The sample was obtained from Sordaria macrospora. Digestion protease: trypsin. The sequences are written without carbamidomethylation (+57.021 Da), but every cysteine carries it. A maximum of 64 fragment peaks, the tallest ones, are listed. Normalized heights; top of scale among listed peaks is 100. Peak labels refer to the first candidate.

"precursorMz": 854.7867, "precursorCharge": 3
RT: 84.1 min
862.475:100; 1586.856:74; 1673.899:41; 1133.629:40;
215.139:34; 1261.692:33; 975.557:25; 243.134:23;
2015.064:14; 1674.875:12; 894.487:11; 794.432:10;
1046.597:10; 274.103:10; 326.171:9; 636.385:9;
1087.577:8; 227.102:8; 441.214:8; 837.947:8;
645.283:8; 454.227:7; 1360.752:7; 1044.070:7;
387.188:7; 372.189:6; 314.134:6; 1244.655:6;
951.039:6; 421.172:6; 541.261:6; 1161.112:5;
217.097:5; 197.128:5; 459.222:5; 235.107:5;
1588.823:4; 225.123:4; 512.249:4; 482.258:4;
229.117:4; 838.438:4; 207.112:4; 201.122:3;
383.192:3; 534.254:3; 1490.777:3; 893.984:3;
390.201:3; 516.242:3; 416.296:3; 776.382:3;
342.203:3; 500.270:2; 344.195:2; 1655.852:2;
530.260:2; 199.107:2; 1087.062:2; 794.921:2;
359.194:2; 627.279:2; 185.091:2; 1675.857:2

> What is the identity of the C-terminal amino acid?
Arginine, R.

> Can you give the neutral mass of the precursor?
Applying (m/z − 1.00728) × 3 yields 2561.338 Da.

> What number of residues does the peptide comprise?
The peptide has 23 residues.

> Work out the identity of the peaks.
{"416.296": "y3 +KLR", "636.385": "y5 +GY", "862.475": "y7 +PE", "975.557": "y8 +L", "1046.597": "y9 +A", "1133.629": "y10 +S", "1261.692": "y11 +Q", "1360.752": "y12 +V", "1586.856": "y14 +PE", "1673.899": "y15 +S", "893.984": "y16++ +L", "2015.064": "y18 +DL", "1087.062": "y20++ +SA", "243.134": "b2 +EL", "390.201": "b3 +F", "776.382": "b7", "1244.655": "y11-NH3", "1655.852": "y15-H2O", "225.123": "b2-H2O", "372.189": "b3-H2O", "459.222": "b4-H2O", "530.260": "b5-H2O", "645.283": "b6-H2O", "215.139": "a2", "185.091": "int SP", "199.107": "int PE-CO", "201.122": "int LS", "207.112": "int FS-CO", "217.097": "int FS-H2O", "227.102": "int PE", "229.117": "int DL", "235.107": "int FS", "274.103": "int SAD", "314.134": "int SPE", "326.171": "int PEV", "342.203": "int DLL", "387.188": "int SADL", "421.172": "int FSAD", "454.227": "int PEVQ", "541.261": "int PEVQS"}

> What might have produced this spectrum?
ELFSADLLSPEVQSALPEGYKLR 99%

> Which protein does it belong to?
Glucosamine 6-phosphate N-acetyltransferase (SMACR_06815, A0A8S8ZI87), residues 6 to 28.

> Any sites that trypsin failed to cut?
Count: 1. Location: after K21.

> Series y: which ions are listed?
y3, y5, y7, y8, y9, y10, y11, y12, y14, y15, y16, y18 and y20.

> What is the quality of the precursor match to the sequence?
Error in ppm: +0.2 (calculated m/z 854.7865).